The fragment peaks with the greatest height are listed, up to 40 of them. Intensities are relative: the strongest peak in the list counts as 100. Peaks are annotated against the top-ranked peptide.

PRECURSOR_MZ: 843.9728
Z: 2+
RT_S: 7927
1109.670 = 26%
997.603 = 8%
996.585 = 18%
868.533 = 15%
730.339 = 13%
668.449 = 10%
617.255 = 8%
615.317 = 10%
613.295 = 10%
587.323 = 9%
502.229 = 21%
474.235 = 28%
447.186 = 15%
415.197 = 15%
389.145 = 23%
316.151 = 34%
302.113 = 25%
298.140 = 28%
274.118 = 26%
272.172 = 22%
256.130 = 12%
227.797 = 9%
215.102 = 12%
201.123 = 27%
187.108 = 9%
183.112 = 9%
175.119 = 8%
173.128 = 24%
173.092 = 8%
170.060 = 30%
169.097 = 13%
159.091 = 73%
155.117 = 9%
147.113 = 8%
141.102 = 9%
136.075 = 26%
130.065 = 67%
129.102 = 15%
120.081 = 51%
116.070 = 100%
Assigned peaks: y(10) = 1109.670, Imm-Y = 136.075, y(2) = 272.172, y(9) = 996.585, y(8) = 868.533, b(4)-H2O = 447.186, b(2) = 215.102, y(6) = 668.449, a(2) = 187.108, y(1) = 175.119
Leading candidate: DVYSILQAEGILLPR
Certainty: very high, 99%
Modified residues: none
Theoretical neutral mass: 1685.9352 Da
Share of listed intensity explained: 18%
Bonds covered: 7 of 14
From protein: Inositol hexakisphosphate and diphosphoinositol-pentakisphosphate kinase 2 (Ppip5k2, Q6ZQB6)
Position in protein: 142-156
Neutral mass: 1685.931 Da
Order not shown by the fragments: D1-V2, Y3-I5, A8-E9, G10-L13

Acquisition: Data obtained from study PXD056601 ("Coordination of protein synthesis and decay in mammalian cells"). In terms of species, the sample is from Mus musculus. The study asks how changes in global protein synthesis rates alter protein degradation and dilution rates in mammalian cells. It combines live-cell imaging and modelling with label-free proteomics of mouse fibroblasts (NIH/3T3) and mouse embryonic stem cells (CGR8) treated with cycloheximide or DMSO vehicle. enzyme=trypsin. The spectra come from Orbitrap Exploris 480, and fragmentation was by HCD.